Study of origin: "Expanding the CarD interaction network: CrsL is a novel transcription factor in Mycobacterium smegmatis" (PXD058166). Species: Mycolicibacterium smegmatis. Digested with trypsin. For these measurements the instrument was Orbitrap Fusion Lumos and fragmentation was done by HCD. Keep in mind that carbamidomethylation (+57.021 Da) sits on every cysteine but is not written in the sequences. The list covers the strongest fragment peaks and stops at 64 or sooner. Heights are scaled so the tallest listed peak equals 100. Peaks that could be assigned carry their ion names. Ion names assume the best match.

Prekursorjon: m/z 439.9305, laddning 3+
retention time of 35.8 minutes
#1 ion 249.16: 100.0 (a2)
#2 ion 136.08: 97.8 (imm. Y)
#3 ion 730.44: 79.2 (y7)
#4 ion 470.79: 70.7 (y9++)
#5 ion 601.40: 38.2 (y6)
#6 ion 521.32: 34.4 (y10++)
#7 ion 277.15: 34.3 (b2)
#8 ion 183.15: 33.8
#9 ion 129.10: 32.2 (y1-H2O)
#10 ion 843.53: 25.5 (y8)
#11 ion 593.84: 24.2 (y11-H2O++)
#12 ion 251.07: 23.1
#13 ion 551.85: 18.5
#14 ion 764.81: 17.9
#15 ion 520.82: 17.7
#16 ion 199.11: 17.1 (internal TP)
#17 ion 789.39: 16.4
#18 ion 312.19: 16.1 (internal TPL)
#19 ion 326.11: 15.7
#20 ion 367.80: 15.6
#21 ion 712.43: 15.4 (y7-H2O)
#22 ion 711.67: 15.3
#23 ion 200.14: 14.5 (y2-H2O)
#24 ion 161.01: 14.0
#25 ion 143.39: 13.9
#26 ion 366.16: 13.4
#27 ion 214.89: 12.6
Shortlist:
1. LYTPLEAAKLAK	probable
PTMs: none
Theoretical neutral mass: 1316.7704 Da
Precursor mass error: -0.5 ppm
Share of listed intensity explained: 72%
Bond coverage: 5 of 11
Source protein: Large ribosomal subunit protein uL1 (rplA, A0QS46)
Location: 20-31
Species: Mycolicibacterium smegmatis
Precursor neutral mass: 1316.770 Da
Order not fixed by the main ion series: L1-Y2, A7-K12